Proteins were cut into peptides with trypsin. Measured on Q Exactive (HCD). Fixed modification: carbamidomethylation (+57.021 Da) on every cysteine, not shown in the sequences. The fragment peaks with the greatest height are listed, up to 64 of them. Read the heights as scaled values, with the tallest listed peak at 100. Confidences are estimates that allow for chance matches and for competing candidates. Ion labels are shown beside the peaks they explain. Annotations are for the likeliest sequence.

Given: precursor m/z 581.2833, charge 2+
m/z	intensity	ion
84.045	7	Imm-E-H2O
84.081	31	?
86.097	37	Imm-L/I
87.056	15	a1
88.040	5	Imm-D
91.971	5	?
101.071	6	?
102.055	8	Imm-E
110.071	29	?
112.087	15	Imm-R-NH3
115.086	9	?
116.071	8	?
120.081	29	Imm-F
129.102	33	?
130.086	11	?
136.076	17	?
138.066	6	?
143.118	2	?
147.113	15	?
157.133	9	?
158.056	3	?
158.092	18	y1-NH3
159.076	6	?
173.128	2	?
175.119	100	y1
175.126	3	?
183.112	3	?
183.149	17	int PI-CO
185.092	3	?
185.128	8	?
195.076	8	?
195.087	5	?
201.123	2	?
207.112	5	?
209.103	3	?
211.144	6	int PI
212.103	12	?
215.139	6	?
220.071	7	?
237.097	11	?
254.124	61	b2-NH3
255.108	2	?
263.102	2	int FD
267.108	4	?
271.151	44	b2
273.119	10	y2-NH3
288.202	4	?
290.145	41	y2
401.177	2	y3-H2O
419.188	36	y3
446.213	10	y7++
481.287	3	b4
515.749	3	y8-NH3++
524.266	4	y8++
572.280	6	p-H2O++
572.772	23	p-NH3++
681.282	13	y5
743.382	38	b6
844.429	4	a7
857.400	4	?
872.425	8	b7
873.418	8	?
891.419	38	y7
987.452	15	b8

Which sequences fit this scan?
NRPIFDEDR
P(correct): 0.90
Close rivals: nothing close

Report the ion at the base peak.
For m/z 175.119, the assignment is y1: the last residue (R), charge 1+.

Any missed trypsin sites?
There are none.

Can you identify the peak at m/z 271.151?
m/z 271.151 is due to b2, that is, the first 2 residues (NR), charge 1+.